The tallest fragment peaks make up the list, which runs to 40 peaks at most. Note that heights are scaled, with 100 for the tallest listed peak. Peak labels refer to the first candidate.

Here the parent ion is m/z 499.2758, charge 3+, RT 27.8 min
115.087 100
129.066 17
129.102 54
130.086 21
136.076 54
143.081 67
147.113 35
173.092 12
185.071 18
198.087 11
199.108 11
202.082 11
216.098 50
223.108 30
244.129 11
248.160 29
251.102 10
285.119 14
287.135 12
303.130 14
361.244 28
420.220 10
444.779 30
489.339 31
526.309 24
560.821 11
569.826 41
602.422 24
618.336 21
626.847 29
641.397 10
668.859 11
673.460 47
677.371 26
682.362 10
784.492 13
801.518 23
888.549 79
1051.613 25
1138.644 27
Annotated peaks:
ion	m/z
a2+	115.087
y1-H2O+	129.102
y1-NH3+	130.086
immonium Y	136.076
b2+	143.081
y1+	147.113
int. AT	173.092
int. TN-H2O	198.087
int. NS	202.082
int. TN	216.098
int. SY-CO	223.108
b3+	244.129
y2+	248.160
int. SY	251.102
int. TNS-H2O	285.119
int. ATN	287.135
int. TNS	303.130
y3+	361.244
y8++	444.779
y4+	489.339
y9++	526.309
y10-H2O++	560.821
y10++	569.826
y5+	602.422
y11-NH3++	618.336
y11++	626.847
y12-NH3++	668.859
y6+	673.460
y12++	677.371
y7-NH3+	784.492
y7+	801.518
y8+	888.549
y9+	1051.613
y10+	1138.644
Shortlist:
1) AATNSYSQALKLTK (0.99)
Mass error: +0.9 ppm | Share of listed intensity explained: 93% | Cleavages seen: 12 of 13 | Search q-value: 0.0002 | From protein: Protein unc-45 homolog B (UNC45B, Q8IWX7) | Residues: 24-37 | Stretches of unproven order: none

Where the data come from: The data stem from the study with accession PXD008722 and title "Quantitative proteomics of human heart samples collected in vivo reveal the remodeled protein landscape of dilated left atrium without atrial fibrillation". The origin of the sample is Homo sapiens. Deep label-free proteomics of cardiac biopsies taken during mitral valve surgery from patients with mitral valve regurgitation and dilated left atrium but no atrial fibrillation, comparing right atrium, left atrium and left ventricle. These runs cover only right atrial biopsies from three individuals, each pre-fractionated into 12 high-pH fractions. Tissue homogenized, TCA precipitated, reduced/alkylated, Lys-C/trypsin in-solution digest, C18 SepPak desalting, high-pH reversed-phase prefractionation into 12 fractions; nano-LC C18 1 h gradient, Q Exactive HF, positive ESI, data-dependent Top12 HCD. Sample conditions: material: right atrium biopsy; clinical group: mitral valve regurgitation; fraction: 11. Protease for the digest: trypsin. Precursor fragmentation: HCD.